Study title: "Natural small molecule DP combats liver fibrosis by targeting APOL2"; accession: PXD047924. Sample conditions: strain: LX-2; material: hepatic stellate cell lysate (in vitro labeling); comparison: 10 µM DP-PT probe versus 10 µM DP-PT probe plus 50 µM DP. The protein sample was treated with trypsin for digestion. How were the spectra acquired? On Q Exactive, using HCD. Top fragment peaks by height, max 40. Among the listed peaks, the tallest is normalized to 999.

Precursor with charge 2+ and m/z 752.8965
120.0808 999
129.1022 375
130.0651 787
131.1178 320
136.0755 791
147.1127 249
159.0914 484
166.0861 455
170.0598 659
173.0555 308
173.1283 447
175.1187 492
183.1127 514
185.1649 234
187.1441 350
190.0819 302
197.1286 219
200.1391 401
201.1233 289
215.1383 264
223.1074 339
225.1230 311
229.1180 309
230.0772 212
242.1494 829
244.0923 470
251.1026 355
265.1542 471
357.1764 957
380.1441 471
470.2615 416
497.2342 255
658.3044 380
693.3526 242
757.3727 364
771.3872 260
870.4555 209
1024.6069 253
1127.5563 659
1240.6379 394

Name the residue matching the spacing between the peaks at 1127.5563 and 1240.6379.
Observed difference: 113.0816. Matching residue: leucine or isoleucine (L/I). Residue mass: 113.0841.

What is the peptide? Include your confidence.
IQDLIDDKDALVF (high)

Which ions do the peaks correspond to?
120.0808,immonium F
166.0861,y1
225.1230,b2-NH3
242.1494,b2
265.1542,y2
357.1764,b3
470.2615,b4
1127.5563,b10
1240.6379,b11

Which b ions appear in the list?
b2, b3, b4, b10 and b11.

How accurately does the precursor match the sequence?
With a calculated m/z of 752.8983, the error comes to -2.4 ppm.